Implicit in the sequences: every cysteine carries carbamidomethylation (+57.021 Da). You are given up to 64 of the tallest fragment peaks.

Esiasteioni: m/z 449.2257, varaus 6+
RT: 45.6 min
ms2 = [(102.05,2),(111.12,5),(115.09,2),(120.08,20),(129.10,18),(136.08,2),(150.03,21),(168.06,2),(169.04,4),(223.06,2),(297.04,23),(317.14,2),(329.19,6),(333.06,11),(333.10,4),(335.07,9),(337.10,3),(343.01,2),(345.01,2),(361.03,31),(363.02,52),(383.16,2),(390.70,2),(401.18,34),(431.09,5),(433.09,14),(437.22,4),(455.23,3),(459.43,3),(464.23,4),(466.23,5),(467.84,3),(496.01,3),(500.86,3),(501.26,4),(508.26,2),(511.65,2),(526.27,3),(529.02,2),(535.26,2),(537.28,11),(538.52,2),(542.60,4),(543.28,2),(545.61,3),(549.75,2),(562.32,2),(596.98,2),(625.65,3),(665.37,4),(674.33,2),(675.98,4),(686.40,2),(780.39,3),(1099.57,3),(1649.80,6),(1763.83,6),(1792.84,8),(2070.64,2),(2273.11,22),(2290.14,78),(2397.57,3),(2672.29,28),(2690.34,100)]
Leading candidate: ERDCRVSSFRVKENFDKARFSG, probability 0.90
Modified residues: only the fixed ones; Error: -1.4 ppm; Matched intensity: 33%; Bonds covered: 8 of 21; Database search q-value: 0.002; Neutral mass: 2689.311 Da; Order not shown by the fragments: E1-D3, C4-V6, S7-E13, R19-G22
Ion assignments: y19 2290.14, b3 401.18, y19-NH3 2273.11, imm. F 120.08, y5 537.28, b13 1649.80, b14 1763.83, y4 466.23, y8 2+ 464.23, b16 3+ 675.98, y6 665.37, y16 3+ 625.65, y7 780.39, y8-H2O 2+ 455.23, y7 2+ 390.70, b3-H2O 383.16, a1 102.05

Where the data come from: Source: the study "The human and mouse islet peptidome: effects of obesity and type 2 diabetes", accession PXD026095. The study covers Homo sapiens and Mus musculus. Proteolytic digestion was not part of the sample preparation. Instrument: Q Exactive.